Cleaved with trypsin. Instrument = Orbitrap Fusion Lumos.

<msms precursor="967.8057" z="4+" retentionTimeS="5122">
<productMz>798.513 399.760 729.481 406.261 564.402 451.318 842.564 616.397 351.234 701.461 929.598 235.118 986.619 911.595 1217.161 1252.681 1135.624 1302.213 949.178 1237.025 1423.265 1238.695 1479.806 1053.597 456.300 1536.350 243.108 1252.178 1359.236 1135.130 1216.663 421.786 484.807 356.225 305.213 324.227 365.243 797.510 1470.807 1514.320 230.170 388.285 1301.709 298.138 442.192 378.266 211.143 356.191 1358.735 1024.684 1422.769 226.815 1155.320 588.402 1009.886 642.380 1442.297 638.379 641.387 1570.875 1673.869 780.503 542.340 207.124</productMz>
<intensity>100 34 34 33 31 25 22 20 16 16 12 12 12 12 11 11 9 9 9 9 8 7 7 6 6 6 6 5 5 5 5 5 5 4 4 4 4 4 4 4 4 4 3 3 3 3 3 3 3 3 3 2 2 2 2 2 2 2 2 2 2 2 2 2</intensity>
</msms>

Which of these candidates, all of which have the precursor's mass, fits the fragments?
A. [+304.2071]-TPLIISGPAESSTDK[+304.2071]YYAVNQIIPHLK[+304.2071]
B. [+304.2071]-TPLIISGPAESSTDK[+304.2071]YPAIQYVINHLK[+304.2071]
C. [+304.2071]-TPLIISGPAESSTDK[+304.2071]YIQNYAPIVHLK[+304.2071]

A; [+304.2071]-TPLIISGPAESSTDK[+304.2071]YYAVNQIIPHLK[+304.2071]. Count of matched b and y ions: 22 for A, 14 for B and 14 for C.

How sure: 99%
Interpreted peaks: y1 at 451.32, y2 at 564.40, y3 at 701.46, y3^2 at 351.23, y4 at 798.51, y4^2 at 399.76, y5 at 911.60, y5^2 at 456.30, y6 at 1024.68, b1 at 406.26, b3 at 616.40, b4 at 729.48, b5 at 842.56, b6 at 929.60, b7 at 986.62, b15^2 at 1053.60, b16^2 at 1135.13, b17^2 at 1216.66, b18^2 at 1252.18, b19^2 at 1301.71, b20^2 at 1358.74, b21^2 at 1422.77, y4-18 at 780.50, a1 at 378.27, a3 at 588.40, internal PH-28 at 207.12, internal PL at 211.14, internal PH at 235.12, internal NQ at 243.11, internal PAE at 298.14, internal PLI at 324.23, internal NQI at 356.19, whole tag at 305.21, b16^2+i at 1135.62, b17^2+i at 1217.16, b18^2+i at 1252.68, b19^2+i at 1302.21, b20^2+i at 1359.24, b21^2+i at 1423.27